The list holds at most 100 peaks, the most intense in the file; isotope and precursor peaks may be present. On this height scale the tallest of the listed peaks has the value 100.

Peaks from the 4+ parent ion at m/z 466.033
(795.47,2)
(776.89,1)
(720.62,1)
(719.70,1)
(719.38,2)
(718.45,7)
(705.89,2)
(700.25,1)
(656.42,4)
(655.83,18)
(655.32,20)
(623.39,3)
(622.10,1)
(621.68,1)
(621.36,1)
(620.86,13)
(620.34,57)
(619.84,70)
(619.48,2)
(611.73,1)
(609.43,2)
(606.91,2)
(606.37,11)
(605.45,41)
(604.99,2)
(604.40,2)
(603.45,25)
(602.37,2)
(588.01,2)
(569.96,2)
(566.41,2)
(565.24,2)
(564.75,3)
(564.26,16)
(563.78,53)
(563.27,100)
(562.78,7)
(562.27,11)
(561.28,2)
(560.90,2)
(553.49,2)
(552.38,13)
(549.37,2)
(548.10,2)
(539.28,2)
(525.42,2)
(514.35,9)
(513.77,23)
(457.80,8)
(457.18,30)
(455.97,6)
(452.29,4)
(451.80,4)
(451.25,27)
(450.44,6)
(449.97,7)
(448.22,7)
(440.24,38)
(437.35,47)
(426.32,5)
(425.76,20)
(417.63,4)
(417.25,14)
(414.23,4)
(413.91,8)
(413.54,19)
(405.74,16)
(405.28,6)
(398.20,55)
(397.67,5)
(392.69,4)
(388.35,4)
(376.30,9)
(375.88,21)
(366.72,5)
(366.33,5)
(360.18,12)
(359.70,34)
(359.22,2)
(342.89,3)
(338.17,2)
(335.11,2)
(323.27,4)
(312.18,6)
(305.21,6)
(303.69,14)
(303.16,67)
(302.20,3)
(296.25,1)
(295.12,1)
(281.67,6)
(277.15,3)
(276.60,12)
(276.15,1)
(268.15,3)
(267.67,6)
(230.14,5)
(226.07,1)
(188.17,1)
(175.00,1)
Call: (+304.21)-AHRDEIVLATK(+304.21) (99%)
Modified residues: a TMTpro tag on the N-terminus and a TMTpro tag on K11 | Chemical formula: C70[13C]14H143N19[15N]4O23 | Calculated monoisotopic mass: 1860.1078 Da | Intensity explained: 33% | Bond coverage: 7 of 10 | Source protein: Aldo-keto reductase (KY5_2459c, A0A291Q7M1) | Protein positions: 91-101 | Measured neutral mass: 1860.103 Da | Order not fixed by the main ion series: H2-E5
Fragment matches: 563.27: b7^2+, 619.84: b8^2+, 437.35: b9^3+, 457.18: b5^2+, 451.25: y1, 513.77: b6^2+, 655.32: b9^2+, 552.38: y2, 276.60: y2^2+, 376.30: b1, 413.91: b8^3+, 718.45: y4-H2O, 623.39: y3, 553.49: y2 M+1, 719.38: y4-H2O M+1

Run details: Sample: Streptomyces formicae. Sample conditions: material: whole-cell biomass; medium: SFM agar; time: 5 days growth. Digested with trypsin. Spectra from Orbitrap Eclipse, fragmentation method CID. Fragments were measured at unit resolution, so match them within 0.5 m/z.